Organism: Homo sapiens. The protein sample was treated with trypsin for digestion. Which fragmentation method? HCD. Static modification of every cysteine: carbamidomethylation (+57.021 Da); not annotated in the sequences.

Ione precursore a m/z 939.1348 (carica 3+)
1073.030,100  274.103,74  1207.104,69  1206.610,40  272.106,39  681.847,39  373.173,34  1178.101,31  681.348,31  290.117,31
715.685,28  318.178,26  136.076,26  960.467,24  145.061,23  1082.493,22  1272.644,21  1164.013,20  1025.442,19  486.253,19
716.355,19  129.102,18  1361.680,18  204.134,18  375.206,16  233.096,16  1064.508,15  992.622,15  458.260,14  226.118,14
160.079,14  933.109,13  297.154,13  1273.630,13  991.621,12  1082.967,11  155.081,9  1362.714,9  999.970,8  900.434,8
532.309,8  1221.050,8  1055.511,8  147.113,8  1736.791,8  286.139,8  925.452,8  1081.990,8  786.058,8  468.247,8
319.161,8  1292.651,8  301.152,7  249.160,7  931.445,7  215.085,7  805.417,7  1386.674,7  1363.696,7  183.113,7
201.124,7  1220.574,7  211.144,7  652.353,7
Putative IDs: {"MTGLGPLPQALYNGEPFKHEEMNIK selected as M+1": 0.90}
PTMs: none
Molecular formula: C126H196N32O37S2
Calculated mass: 2813.3881 Da
Protein: UDP-glucose:glycoprotein glucosyltransferase 2 (UGGT2, Q9NYU1)
Protein positions: 612-636
Species: Homo sapiens
Measured neutral mass: 2814.383 Da (M+1 peak)
Residues the ladder does not order: M1-T2, P6-L7, P8-Q9, A10-E15, P16-K18, H19-I24
Ion assignments: 129.102 y1-H2O, 136.076 immonium Y, 147.113 y1, 215.085 b2-H2O, 233.096 b2, 272.106 b3-H2O, 290.117 b3, 297.154 int PQA, 652.353 b7-H2O, 900.434 y7, 960.467 y16(2+), 1064.508 y18-NH3(2+), 1073.030 y18(2+), 1178.101 y20(2+), 1206.610 y21(2+), 1207.104 y21(2+) M+1, 1272.644 y10